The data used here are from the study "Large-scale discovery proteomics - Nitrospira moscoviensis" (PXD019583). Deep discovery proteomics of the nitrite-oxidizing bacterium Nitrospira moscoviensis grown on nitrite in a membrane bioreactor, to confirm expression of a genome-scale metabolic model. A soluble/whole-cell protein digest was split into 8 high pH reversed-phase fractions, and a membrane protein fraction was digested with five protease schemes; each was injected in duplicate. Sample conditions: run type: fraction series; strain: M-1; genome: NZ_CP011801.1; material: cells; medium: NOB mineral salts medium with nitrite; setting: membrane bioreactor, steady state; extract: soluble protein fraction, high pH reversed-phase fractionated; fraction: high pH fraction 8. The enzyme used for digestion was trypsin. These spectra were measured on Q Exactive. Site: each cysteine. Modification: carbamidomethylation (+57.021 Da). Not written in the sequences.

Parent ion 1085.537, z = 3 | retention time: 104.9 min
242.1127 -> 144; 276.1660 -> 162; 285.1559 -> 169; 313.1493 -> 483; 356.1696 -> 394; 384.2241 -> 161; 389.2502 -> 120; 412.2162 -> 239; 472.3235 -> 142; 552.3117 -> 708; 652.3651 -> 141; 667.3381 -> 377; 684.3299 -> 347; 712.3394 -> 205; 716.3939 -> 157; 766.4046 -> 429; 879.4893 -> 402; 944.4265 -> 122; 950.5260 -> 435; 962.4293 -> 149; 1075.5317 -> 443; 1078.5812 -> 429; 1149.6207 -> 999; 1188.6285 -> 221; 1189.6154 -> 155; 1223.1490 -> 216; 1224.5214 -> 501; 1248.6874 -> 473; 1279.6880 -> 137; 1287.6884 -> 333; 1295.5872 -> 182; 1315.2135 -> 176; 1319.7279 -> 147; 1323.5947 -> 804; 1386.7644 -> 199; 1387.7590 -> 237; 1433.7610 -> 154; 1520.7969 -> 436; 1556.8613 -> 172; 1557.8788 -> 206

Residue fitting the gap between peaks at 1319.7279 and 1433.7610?
The match is asparagine (N): gap 114.0331, residue mass 114.0429.

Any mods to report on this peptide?
None to report.

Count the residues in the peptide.
The peptide is 31 residues long.

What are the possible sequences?
AHFLGGESYFDVPSGAVSNAVAQALVDYLTR
Reliability: 0.99

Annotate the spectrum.
internal PSG = 242.1127 | y(2) = 276.1660 | internal NAV = 285.1559 | internal PSGA = 313.1493 | b(3) = 356.1696 | internal AQAL = 384.2241 | y(3) = 389.2502 | internal PSGAV = 412.2162 | y(4) = 552.3117 | y(5) = 667.3381 | b(7) = 712.3394 | y(6) = 766.4046 | y(7) = 879.4893 | b(9)-H2O = 944.4265 | y(8) = 950.5260 | b(9) = 962.4293 | y(9) = 1078.5812 | y(10) = 1149.6207 | b(11) = 1224.5214 | y(11) = 1248.6874 | y(12) = 1319.7279 | b(12) = 1323.5947 | y(13) = 1433.7610 | y(14) = 1520.7969

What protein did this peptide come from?
Lipoprotein (NITMOv2_4015, A0A0K2GHT1), residues 65 to 95.

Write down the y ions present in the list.
y2, y3, y4, y5, y6, y7, y8, y9, y10, y11, y12, y13 and y14.

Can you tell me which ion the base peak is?
What appears at m/z 1149.6207 is y(10), namely the last 10 residues (AQALVDYLTR), charge 1+.

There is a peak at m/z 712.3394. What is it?
m/z 712.3394, ion b(7), the first 7 residues (AHFLGGE), charge 1+.